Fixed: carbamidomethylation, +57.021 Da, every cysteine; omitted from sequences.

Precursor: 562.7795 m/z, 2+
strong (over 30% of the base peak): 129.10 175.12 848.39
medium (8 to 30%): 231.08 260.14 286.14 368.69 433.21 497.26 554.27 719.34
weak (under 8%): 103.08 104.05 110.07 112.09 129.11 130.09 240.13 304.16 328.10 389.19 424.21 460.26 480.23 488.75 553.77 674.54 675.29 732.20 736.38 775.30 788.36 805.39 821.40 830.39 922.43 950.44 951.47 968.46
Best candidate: MKEFERER (near certain, 99%)
Bond coverage: 6 of 7
Species: Homo sapiens
Neutral mass: 1123.544 Da
Matched peaks:
175.12  y1
848.39  y6-NH3
554.27  precursor-NH3++
368.69  y5++
719.34  y5-NH3
497.26  y7++
260.14  b2
433.21  y6++
104.05  M immonium
488.75  y7-NH3++
553.77  precursor-H2O++
460.26  y3
304.16  y2
129.11  R immonium
112.09  R-NH3 immonium
821.40  b6
950.44  b7
736.38  y5
389.19  b3
424.21  y6-H2O++

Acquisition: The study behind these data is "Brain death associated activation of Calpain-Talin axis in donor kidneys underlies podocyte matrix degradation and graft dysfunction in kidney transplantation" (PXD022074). The sample material stems from Homo sapiens. Recorded for this sample: run type: fraction series; material: kidney cortex biopsy, pooled; fraction: gel slice 22. Proteolysis: trypsin. Instrument | Q Exactive HF.